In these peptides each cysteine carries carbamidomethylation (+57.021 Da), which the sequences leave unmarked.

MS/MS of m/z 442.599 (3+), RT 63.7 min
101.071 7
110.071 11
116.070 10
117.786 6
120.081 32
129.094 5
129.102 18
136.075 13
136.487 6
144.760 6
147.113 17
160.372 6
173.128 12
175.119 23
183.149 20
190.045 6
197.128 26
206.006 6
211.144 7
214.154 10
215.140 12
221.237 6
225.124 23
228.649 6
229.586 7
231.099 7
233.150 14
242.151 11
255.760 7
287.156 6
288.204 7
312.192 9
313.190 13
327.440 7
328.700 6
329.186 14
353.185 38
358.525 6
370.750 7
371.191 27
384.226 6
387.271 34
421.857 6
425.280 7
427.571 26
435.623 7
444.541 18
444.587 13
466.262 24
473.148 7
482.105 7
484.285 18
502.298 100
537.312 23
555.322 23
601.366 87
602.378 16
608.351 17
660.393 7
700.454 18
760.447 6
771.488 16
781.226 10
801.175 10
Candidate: [Acetyl]-TVQIAAVVDVIR
ID confidence: 99%
Theoretical neutral mass: 1324.7715 Da; Cleavages seen: 8 of 11
Fragment assignments: 101.071: Q immonium | 116.070: a1 | 175.119: y1 | 214.154: internal QI-28 | 215.140: a2 | 225.124: b2-18 | 242.151: internal QI | 288.204: y2 | 353.185: b3-18 | 371.191: b3 | 384.226: internal QIAA | 387.271: y3 | 466.262: b4-18 | 484.285: b4 | 502.298: y4 | 537.312: b5-18 | 555.322: b5 | 601.366: y5 | 608.351: b6-18

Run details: The sample derives from Homo sapiens. Peptides were produced with trypsin as the protease. The peptide ions were fragmented by HCD.